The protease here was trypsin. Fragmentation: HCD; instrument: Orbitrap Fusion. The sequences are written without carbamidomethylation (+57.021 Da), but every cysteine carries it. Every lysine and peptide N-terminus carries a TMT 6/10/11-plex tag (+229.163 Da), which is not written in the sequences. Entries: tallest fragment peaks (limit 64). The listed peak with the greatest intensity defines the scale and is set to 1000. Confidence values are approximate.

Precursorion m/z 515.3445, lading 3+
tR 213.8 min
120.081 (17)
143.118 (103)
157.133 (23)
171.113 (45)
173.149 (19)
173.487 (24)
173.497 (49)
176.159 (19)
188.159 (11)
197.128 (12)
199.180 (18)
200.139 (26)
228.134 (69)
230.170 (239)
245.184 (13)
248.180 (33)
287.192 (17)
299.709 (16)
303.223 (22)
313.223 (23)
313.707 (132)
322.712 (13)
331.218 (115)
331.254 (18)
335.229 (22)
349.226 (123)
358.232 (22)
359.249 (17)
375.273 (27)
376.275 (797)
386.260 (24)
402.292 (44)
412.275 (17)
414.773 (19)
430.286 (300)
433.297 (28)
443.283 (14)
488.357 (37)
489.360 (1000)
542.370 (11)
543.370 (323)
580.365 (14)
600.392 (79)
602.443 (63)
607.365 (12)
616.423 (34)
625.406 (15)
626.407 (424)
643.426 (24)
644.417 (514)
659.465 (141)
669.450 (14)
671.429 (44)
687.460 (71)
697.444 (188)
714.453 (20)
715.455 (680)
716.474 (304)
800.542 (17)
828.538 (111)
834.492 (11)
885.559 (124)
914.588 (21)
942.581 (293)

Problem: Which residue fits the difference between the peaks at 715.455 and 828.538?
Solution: The two peaks differ by 113.083; this matches leucine or isoleucine (L/I), residue mass 113.084.

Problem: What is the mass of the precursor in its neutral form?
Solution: From (m/z − 1.00728) × 3 we get 1543.012 Da.

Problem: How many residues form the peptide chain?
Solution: It contains 11 residues.

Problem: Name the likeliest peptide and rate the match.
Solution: TVLTALGGILK, 99%

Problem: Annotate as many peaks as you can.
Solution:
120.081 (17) none
143.118 (103) internal-LG-CO
157.133 (23) none
171.113 (45) internal-LG
173.149 (19) none
173.487 (24) none
173.497 (49) none
176.159 (19) none
188.159 (11) none
197.128 (12) none
199.180 (18) none
200.139 (26) none
228.134 (69) internal-LGG
230.170 (239) tag ion
245.184 (13) y2++
248.180 (33) none
287.192 (17) none
299.709 (16) none
303.223 (22) a1
313.223 (23) none
313.707 (132) none
322.712 (13) none
331.218 (115) b1
331.254 (18) none
335.229 (22) none
349.226 (123) none
358.232 (22) none
359.249 (17) y1-NH3
375.273 (27) none
376.275 (797) y1
386.260 (24) none
402.292 (44) a2
412.275 (17) b2-H2O
414.773 (19) none
430.286 (300) b2
433.297 (28) none
443.283 (14) none
488.357 (37) none
489.360 (1000) y2
542.370 (11) none
543.370 (323) b3
580.365 (14) none
600.392 (79) none
602.443 (63) y3
607.365 (12) none
616.423 (34) a4
625.406 (15) none
626.407 (424) b4-H2O
643.426 (24) none
644.417 (514) b4
659.465 (141) y4
669.450 (14) none
671.429 (44) none
687.460 (71) a5
697.444 (188) b5-H2O
714.453 (20) none
715.455 (680) b5
716.474 (304) none
800.542 (17) a6
828.538 (111) b6
834.492 (11) none
885.559 (124) b7
914.588 (21) a8
942.581 (293) b8

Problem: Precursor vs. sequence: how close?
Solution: Compared with the calculated m/z (515.3444), the error amounts to +0.1 ppm.

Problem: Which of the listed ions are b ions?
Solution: b1, b2, b3, b4, b5, b6, b7 and b8.

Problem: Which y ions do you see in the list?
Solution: y1, y2, y3 and y4.